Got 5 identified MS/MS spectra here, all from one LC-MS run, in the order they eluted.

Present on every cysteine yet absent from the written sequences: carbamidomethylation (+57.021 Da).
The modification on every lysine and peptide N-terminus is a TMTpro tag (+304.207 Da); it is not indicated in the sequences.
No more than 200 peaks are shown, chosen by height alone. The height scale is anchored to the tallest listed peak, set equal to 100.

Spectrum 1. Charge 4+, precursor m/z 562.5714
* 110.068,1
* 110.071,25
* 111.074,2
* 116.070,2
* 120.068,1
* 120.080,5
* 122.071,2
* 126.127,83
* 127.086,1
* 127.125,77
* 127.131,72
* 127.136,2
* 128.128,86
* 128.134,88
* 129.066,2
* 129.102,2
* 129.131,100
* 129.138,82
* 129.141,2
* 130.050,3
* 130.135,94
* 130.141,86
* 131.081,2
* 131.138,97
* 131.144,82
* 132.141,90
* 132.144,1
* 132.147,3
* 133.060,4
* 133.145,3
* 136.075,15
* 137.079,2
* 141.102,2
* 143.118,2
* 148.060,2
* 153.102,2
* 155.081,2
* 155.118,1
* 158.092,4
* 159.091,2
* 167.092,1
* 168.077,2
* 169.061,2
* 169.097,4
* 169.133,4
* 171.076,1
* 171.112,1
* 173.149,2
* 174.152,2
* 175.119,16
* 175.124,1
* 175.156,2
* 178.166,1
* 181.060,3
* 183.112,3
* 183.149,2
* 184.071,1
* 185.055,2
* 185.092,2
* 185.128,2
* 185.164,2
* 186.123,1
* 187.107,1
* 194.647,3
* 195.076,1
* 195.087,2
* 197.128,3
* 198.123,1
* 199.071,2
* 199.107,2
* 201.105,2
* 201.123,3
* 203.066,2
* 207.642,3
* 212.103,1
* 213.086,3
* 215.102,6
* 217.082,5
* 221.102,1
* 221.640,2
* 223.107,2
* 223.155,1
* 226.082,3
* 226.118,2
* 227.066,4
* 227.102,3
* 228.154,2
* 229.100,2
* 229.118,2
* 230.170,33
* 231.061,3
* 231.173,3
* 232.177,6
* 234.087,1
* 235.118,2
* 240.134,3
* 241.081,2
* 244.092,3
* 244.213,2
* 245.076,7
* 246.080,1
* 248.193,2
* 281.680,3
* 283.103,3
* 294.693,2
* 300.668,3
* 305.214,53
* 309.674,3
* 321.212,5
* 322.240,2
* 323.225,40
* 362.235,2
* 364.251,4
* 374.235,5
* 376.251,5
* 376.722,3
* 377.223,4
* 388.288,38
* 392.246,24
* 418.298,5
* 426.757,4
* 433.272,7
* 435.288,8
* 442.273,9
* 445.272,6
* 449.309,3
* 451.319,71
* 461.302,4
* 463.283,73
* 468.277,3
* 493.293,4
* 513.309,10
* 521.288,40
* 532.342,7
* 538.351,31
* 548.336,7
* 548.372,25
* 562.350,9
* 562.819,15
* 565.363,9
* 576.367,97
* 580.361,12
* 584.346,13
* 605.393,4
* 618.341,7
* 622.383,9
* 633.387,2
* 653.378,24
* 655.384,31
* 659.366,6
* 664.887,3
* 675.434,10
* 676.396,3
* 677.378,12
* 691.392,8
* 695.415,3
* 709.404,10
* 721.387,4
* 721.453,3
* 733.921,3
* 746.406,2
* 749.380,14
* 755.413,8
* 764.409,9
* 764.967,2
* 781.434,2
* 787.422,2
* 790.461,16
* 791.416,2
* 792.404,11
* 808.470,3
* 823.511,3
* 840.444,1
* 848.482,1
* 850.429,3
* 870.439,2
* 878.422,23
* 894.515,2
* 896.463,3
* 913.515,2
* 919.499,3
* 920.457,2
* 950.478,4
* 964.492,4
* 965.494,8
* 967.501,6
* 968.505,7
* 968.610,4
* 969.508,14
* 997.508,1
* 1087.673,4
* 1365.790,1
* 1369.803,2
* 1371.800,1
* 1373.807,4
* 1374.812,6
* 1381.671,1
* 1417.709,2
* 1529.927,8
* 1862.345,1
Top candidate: SALVDEKDQDSK
Match confidence: confident, 99%
Interpreted peaks:
m/z 129.131: reporter ion
m/z 576.367: b3
m/z 131.138: reporter ion
m/z 130.135: reporter ion
m/z 132.141: reporter ion
m/z 128.134: reporter ion
m/z 130.141: reporter ion
m/z 128.128: reporter ion
m/z 126.127: reporter ion
m/z 129.138: reporter ion
m/z 131.144: reporter ion
m/z 127.125: reporter ion
m/z 463.283: b2
m/z 127.131: reporter ion
m/z 451.319: y1
m/z 305.214: cleaved tag
m/z 538.351: y2
m/z 548.372: a3
m/z 653.378: y3
m/z 392.246: b1
m/z 790.461: b5
m/z 677.378: DEK internal
m/z 792.404: DEKD internal
m/z 675.434: b4
m/z 764.409: y4-NH3
m/z 435.288: a2
m/z 445.272: b2-H2O
m/z 659.366: DEK-H2O internal
m/z 364.251: a1
m/z 676.396: KDQ internal
m/z 132.147: reporter ion
m/z 133.145: reporter ion
m/z 664.887: y6^2+
m/z 733.921: b8^2+
m/z 896.463: y5
m/z 919.499: b6
m/z 129.141: reporter ion
m/z 781.434: y4
m/z 127.136: reporter ion
m/z 791.416: KDQD internal
m/z 132.144: reporter ion

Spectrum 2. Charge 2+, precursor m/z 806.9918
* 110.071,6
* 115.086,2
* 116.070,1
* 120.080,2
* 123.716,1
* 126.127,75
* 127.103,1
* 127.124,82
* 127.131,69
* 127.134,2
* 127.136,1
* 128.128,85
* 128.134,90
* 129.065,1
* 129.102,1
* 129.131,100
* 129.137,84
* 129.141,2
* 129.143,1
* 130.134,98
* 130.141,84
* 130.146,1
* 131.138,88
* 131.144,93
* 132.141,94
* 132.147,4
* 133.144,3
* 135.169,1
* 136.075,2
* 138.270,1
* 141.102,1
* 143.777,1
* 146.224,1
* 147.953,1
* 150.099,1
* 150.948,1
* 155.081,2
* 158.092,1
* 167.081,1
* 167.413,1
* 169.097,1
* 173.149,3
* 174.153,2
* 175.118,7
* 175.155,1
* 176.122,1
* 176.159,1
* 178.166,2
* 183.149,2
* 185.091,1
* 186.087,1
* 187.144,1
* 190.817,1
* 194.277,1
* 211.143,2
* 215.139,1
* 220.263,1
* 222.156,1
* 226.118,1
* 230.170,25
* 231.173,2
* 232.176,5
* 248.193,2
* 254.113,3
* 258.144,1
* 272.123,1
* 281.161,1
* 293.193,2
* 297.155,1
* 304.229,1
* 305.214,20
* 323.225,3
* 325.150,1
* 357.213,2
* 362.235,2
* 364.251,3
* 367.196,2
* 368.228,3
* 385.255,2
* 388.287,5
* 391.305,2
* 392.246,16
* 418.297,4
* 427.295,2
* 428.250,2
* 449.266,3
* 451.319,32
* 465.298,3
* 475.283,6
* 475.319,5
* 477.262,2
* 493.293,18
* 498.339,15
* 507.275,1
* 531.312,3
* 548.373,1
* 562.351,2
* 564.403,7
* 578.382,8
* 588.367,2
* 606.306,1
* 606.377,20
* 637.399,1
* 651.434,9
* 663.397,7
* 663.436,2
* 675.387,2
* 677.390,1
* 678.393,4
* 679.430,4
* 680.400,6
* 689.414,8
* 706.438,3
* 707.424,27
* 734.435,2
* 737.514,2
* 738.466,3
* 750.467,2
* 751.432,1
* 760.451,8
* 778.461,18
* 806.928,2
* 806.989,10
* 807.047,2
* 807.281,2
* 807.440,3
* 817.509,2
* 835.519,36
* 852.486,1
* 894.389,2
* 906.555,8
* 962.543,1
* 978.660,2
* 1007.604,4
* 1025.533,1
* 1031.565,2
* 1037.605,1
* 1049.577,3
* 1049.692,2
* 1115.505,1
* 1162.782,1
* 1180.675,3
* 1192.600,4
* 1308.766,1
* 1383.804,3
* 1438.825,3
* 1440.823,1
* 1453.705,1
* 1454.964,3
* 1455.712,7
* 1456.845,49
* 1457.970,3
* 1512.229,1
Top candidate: STLTAPSSLK
Match confidence: confident, 99%
Interpreted peaks:
m/z 129.131: reporter ion
m/z 130.134: reporter ion
m/z 132.141: reporter ion
m/z 131.144: reporter ion
m/z 128.134: reporter ion
m/z 131.138: reporter ion
m/z 128.128: reporter ion
m/z 130.141: reporter ion
m/z 129.137: reporter ion
m/z 127.124: reporter ion
m/z 126.127: reporter ion
m/z 127.131: reporter ion
m/z 835.519: y5
m/z 451.319: y1
m/z 707.424: b4
m/z 305.214: cleaved tag
m/z 606.377: b3
m/z 493.293: b2
m/z 778.461: b5
m/z 392.246: b1
m/z 806.989: precursor^2+
m/z 651.434: y3
m/z 578.382: a3
m/z 760.451: b5-H2O
m/z 689.414: b4-H2O
m/z 906.555: y6
m/z 564.403: y2
m/z 475.283: b2-H2O
m/z 1007.604: y7
m/z 679.430: a4
m/z 132.147: reporter ion
m/z 738.466: y4
m/z 1049.577: b8
m/z 465.298: a2
m/z 133.144: reporter ion
m/z 364.251: a1
m/z 254.113: PSS-H2O internal
m/z 750.467: a5
m/z 129.141: reporter ion
m/z 817.509: y5-H2O
m/z 588.367: b3-H2O
m/z 1031.565: b8-H2O
m/z 127.134: reporter ion
m/z 272.123: PSS internal
m/z 169.097: AP internal
m/z 127.136: reporter ion
m/z 962.543: b7
m/z 129.143: reporter ion
m/z 185.091: PS internal
m/z 130.146: reporter ion
m/z 187.144: TL-CO internal
m/z 141.102: AP-CO internal
m/z 215.139: TL internal
m/z 167.081: PS-H2O internal

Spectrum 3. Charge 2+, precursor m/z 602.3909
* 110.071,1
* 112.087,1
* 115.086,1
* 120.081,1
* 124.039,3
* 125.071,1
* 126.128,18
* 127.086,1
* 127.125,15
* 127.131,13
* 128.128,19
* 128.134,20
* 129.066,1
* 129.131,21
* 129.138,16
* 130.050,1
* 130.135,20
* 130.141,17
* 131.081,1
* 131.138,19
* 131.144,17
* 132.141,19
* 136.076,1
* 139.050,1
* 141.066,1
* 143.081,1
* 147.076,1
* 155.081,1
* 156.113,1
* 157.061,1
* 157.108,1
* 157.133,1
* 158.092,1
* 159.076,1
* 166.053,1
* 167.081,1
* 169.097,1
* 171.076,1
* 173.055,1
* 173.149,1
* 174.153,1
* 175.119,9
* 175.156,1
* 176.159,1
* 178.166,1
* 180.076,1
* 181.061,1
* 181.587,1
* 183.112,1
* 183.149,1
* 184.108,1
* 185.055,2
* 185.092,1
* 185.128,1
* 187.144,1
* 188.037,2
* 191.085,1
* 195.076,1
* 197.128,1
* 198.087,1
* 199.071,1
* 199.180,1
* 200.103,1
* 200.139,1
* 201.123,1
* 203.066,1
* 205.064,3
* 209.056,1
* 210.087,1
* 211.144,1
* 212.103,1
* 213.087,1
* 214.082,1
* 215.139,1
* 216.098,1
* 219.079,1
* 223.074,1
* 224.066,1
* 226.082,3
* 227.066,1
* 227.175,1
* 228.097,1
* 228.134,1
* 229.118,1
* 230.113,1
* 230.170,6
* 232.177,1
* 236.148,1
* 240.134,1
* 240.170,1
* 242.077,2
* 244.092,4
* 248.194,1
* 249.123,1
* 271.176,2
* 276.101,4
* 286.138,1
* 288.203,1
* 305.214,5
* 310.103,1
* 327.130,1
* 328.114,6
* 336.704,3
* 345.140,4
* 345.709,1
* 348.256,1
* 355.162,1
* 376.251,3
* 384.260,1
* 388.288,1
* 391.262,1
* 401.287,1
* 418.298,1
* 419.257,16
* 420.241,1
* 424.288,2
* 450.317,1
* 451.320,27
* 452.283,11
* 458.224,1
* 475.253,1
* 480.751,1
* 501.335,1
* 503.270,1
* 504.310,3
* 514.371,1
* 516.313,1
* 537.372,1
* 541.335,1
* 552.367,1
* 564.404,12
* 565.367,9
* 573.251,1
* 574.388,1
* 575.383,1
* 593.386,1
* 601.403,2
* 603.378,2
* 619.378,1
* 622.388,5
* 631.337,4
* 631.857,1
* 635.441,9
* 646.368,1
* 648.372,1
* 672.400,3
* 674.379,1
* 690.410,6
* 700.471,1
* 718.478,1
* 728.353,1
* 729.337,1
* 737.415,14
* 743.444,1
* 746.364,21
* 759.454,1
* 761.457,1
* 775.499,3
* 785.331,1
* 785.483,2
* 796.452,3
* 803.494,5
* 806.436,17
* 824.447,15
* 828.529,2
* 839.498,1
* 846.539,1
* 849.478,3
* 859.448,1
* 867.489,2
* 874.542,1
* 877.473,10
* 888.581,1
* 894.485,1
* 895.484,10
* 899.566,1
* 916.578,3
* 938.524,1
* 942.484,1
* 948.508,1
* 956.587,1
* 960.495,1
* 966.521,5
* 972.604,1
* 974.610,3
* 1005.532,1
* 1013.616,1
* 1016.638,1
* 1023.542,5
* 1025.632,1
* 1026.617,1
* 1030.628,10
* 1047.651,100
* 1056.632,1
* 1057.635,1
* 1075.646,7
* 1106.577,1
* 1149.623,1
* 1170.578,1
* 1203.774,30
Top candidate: AQVSLLIR
Match confidence: fairly confident, 90%
Interpreted peaks:
m/z 1203.774: precursor
m/z 129.131: reporter ion
m/z 128.134: reporter ion
m/z 130.135: reporter ion
m/z 132.141: reporter ion
m/z 128.128: reporter ion
m/z 131.138: reporter ion
m/z 126.128: reporter ion
m/z 130.141: reporter ion
m/z 131.144: reporter ion
m/z 129.138: reporter ion
m/z 127.125: reporter ion
m/z 127.131: reporter ion
m/z 175.119: y1
m/z 690.410: b4
m/z 803.494: b5
m/z 305.214: cleaved tag
m/z 916.578: b6
m/z 672.400: b4-H2O
m/z 504.310: b2
m/z 775.499: a5
m/z 376.251: b1
m/z 828.529: y7
m/z 785.483: b5-H2O
m/z 271.176: y2-NH3
m/z 700.471: y6
m/z 288.203: y2
m/z 158.092: y1-NH3
m/z 384.260: y3-NH3
m/z 401.287: y3
m/z 348.256: a1
m/z 514.371: y4
m/z 593.386: precursor-H2O^2+
m/z 575.383: a3
m/z 888.581: a6
m/z 112.087: immonium R-NH3
m/z 157.108: y1-H2O
Looks chimeric with: FLGDSAAGM[Oxidation]AIK (3+), giving y1 451.320, y2 564.404, b2 565.367, b3 622.388, y3 635.441, b4 737.415, b5 824.447, y5 839.498, b6 895.484, b7 966.521, b8 1023.542, b9 1170.578

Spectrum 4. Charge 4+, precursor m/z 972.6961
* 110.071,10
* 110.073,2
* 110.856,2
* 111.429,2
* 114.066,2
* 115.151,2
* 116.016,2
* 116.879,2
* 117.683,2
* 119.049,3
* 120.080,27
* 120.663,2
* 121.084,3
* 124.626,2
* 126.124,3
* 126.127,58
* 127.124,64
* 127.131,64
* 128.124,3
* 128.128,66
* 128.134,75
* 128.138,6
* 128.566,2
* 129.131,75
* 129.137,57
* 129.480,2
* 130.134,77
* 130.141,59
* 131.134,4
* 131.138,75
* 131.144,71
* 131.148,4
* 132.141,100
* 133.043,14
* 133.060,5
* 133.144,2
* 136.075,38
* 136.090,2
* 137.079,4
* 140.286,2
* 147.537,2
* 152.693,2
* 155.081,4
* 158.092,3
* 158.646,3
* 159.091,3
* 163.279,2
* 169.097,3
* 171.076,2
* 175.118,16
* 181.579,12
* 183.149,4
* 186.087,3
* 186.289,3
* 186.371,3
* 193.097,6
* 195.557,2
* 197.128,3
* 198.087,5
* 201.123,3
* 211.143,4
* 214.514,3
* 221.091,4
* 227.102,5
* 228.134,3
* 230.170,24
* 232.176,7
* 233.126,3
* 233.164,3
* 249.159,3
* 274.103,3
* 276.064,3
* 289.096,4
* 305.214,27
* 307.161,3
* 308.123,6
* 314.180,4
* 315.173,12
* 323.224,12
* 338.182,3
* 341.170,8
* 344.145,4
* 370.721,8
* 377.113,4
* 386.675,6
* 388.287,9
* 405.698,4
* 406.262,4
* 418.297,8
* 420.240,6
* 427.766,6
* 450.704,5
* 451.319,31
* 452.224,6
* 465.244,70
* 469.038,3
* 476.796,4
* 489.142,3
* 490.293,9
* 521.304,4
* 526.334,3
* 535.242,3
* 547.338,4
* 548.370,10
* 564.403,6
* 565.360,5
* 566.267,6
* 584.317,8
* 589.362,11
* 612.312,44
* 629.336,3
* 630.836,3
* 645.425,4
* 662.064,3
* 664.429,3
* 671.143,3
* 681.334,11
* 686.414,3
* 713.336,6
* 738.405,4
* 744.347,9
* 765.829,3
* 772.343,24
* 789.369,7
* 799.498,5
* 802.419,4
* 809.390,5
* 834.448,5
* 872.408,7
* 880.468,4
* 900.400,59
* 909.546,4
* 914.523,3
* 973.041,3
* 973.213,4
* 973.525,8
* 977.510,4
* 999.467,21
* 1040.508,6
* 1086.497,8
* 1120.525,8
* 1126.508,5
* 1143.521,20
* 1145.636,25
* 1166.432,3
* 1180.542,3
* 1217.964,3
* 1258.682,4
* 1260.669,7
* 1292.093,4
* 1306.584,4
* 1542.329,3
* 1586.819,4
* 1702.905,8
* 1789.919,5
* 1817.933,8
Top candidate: CFCQVSGYLDDCTCDVETIDKFNNYR
Match confidence: confident, 99%
Interpreted peaks:
m/z 132.141: reporter ion
m/z 130.134: reporter ion
m/z 129.131: reporter ion
m/z 131.138: reporter ion
m/z 128.134: reporter ion
m/z 131.144: reporter ion
m/z 465.244: b1
m/z 128.128: reporter ion
m/z 127.131: reporter ion
m/z 127.124: reporter ion
m/z 130.141: reporter ion
m/z 900.400: b4
m/z 126.127: reporter ion
m/z 129.137: reporter ion
m/z 612.312: b2
m/z 136.075: immonium Y
m/z 120.080: immonium F
m/z 305.214: cleaved tag
m/z 1145.636: y6
m/z 772.343: b3
m/z 999.467: b5
m/z 1143.521: b7
m/z 175.118: y1
m/z 133.043: immonium C(cam)
m/z 744.347: a3
m/z 1817.933: y12
m/z 1086.497: b6
m/z 1702.905: y11
m/z 584.317: a2
m/z 1260.669: y7
m/z 872.408: a4
m/z 713.336: y5
m/z 128.138: reporter ion
m/z 308.123: SGY internal
m/z 452.224: y3
m/z 193.097: GY-CO internal
m/z 566.267: y4
m/z 131.134: reporter ion
m/z 344.145: LDD internal
m/z 802.419: y10^2+
m/z 289.096: CQ internal
m/z 377.113: DCT internal
m/z 1306.584: b8
m/z 137.079: immonium Y isotope
m/z 131.148: reporter ion
m/z 1586.819: y10-NH3
m/z 221.091: GY internal
m/z 128.124: reporter ion
m/z 276.064: DC internal
m/z 126.124: reporter ion
m/z 338.182: y2
m/z 228.134: QV internal
m/z 158.092: y1-NH3
m/z 630.836: y7^2+
m/z 121.084: immonium F isotope
m/z 133.144: reporter ion

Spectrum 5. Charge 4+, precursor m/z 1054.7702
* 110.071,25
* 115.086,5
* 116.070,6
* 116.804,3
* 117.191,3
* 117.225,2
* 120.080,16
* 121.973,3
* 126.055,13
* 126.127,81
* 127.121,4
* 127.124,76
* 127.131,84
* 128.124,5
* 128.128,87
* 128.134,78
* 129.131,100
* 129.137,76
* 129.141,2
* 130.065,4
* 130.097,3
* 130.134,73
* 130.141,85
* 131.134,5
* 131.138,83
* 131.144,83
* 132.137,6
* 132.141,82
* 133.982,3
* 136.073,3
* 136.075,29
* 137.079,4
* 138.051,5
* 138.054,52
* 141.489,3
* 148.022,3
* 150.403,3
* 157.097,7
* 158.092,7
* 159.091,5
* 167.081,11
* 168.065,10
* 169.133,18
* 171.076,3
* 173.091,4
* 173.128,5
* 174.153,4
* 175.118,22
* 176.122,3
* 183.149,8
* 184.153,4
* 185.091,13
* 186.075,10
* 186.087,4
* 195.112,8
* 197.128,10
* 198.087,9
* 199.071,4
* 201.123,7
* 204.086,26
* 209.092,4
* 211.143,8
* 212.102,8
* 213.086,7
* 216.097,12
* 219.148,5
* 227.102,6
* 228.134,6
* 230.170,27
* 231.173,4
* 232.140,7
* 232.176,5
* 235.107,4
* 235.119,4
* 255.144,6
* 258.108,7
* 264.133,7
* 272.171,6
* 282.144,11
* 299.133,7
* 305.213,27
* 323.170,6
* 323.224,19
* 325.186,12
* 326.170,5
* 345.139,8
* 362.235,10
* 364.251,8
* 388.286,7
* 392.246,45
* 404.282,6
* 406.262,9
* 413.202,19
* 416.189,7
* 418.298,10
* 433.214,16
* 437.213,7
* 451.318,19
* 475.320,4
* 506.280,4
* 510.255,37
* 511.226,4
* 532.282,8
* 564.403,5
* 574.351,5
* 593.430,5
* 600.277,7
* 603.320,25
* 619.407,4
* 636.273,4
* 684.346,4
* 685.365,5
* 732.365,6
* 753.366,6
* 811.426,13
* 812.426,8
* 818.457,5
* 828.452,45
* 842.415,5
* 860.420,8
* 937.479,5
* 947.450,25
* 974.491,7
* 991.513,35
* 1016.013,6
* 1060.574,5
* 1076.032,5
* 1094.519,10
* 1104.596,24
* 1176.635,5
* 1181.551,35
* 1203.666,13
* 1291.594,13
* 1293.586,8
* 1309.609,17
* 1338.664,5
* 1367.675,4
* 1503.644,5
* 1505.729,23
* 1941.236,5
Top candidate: SPPNAGYLVMVSHGASAEEPPSLDPVQSFSQEAVNSGR
Match confidence: fairly confident, 90%
Interpreted peaks:
m/z 129.131: reporter ion
m/z 128.128: reporter ion
m/z 130.141: reporter ion
m/z 127.131: reporter ion
m/z 131.138: reporter ion
m/z 131.144: reporter ion
m/z 132.141: reporter ion
m/z 126.127: reporter ion
m/z 128.134: reporter ion
m/z 129.137: reporter ion
m/z 127.124: reporter ion
m/z 130.134: reporter ion
m/z 828.452: b6
m/z 392.246: b1
m/z 510.255: PPSLD internal
m/z 991.513: b7
m/z 1181.551: y11
m/z 136.075: immonium Y
m/z 305.213: cleaved tag
m/z 603.320: y6
m/z 110.071: immonium H
m/z 947.450: y9
m/z 1104.596: b8
m/z 1505.729: y14
m/z 175.118: y1
m/z 413.202: PSLD internal
m/z 169.133: PV-CO internal
m/z 1309.609: y12
m/z 433.214: y4
m/z 120.080: immonium F
m/z 1203.666: b9
m/z 811.426: b6-NH3
m/z 185.091: PS internal
m/z 1291.594: y12-H2O
m/z 325.186: PVQ internal
m/z 216.097: QS internal
m/z 282.144: PPS internal
m/z 167.081: PS-H2O internal
m/z 1094.519: y10
m/z 197.128: PV internal
m/z 198.087: QS-H2O internal
m/z 212.102: PN internal
m/z 364.251: a1
m/z 532.282: y5
m/z 195.112: PP internal
m/z 345.139: SQE internal
m/z 860.420: y8
m/z 812.426: b6-NH3 isotope
m/z 600.277: PPNAGY internal
m/z 264.133: PPS-H2O internal
m/z 157.097: PS-CO internal
m/z 974.491: b7-NH3
m/z 437.213: PPNAG internal
m/z 232.140: y2
m/z 201.123: SL internal
m/z 416.189: y4-NH3
m/z 258.108: QE internal
m/z 158.092: y1-NH3
m/z 213.086: DP internal
m/z 732.365: y7
m/z 753.366: y14^2+
m/z 132.137: reporter ion
m/z 227.102: EP internal
m/z 228.134: VQ internal
m/z 128.124: reporter ion
m/z 173.128: SL-CO internal
m/z 326.170: LDP internal
m/z 131.134: reporter ion
m/z 842.415: y8-H2O
m/z 209.092: EP-H2O internal
m/z 186.087: NA internal
m/z 137.079: immonium Y isotope
m/z 127.121: reporter ion
m/z 235.107: SF internal
m/z 176.122: y1 isotope
m/z 129.141: reporter ion

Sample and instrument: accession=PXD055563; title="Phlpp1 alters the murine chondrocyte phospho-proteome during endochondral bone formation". The material is from Mus musculus. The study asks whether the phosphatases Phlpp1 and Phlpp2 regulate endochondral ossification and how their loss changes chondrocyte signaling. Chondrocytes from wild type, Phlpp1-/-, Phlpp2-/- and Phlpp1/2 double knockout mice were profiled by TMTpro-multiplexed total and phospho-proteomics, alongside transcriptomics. Sample details: material: chondrocytes; extract: total protein (unenriched); fraction: 01. Enzyme: trypsin. Instrument: Orbitrap Fusion Lumos.